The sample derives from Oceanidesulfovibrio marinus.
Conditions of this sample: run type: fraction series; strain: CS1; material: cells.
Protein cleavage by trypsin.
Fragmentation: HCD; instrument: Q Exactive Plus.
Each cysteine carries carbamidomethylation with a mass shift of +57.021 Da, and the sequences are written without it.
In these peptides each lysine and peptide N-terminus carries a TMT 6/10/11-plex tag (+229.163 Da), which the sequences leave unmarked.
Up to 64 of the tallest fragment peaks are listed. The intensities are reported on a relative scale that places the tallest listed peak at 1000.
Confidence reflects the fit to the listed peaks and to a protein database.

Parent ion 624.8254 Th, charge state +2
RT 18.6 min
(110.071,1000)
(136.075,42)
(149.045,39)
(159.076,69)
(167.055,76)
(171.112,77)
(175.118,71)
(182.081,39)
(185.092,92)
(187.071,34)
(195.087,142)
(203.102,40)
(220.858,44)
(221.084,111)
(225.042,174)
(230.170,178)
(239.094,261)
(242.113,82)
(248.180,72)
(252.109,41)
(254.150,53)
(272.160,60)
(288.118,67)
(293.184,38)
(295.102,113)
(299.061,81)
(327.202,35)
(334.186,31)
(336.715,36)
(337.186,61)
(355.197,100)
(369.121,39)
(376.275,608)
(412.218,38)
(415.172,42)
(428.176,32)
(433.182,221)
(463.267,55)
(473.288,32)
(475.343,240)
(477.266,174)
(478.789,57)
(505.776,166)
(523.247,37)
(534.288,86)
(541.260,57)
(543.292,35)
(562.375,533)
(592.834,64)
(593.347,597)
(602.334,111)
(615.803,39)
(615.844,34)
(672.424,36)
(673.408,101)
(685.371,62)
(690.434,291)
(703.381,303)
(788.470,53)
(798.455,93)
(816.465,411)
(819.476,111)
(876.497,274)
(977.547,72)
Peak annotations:
y1	182.081
y4	433.182
b3	473.288
b4	602.334
b5	703.381
b6	816.465
b7²⁺	477.266
b8²⁺	505.776
b9²⁺	534.288
y4-H2O	415.172
b5-H2O	685.371
b6-H2O	798.455
a6	788.470
internal HGG	252.109
imm H	110.071
imm Y	136.075
tag ion	230.170
Hits:
1. ATAETLHGGY | firm
PTMs: only the fixed ones
Theoretical neutral mass: 1247.6349 Da
Error: +1.1 ppm
Share of listed intensity explained: 36%
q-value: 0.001
Protein match: SufD family Fe-S cluster assembly protein (DQK91_11755, A0A6P1ZIQ2)
Protein positions: 102-111
Species: Oceanidesulfovibrio marinus
Termini: one end was not made by the enzyme